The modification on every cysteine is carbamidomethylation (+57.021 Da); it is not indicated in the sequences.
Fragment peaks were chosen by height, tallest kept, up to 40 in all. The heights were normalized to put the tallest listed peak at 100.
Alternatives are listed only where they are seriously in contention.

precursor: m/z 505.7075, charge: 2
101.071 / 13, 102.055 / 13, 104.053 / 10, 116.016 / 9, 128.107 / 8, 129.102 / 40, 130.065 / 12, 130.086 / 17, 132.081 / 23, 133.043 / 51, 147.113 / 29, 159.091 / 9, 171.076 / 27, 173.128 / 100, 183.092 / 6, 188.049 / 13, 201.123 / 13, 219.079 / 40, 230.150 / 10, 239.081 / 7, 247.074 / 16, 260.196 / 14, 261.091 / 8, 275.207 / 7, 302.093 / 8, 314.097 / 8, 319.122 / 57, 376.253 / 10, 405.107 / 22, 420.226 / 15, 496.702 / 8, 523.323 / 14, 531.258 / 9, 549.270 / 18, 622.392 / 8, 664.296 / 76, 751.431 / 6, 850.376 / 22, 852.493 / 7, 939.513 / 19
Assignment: CWDECLK
Confidence: 0.99
PTMs: only the fixed ones | Chemical formula: C42H63N11O14S2 | Monoisotopic mass: 1009.3997 Da | Bonds covered: 6 of 6 | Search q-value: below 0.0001
Peaks accounted for: y1 147.113, y2 260.196, y3 420.226, y4 549.270, y5 664.296, y6 850.376, y1-H2O 129.102, y1-NH3 130.086, y4-H2O 531.258, a1 133.043, a2 319.122, precursor-H2O(2+) 496.702, DEC internal 405.107, imm. E 102.055, imm. W 159.091
Likely interfering peptide: TVDMESTEVFTKK (3+), giving b2 201.123, y2 275.207, y3 376.253, y4 523.323, y5 622.392, y6 751.431, y8 939.513

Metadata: Cleavage enzyme: trypsin. Instrument | Orbitrap Exploris 480.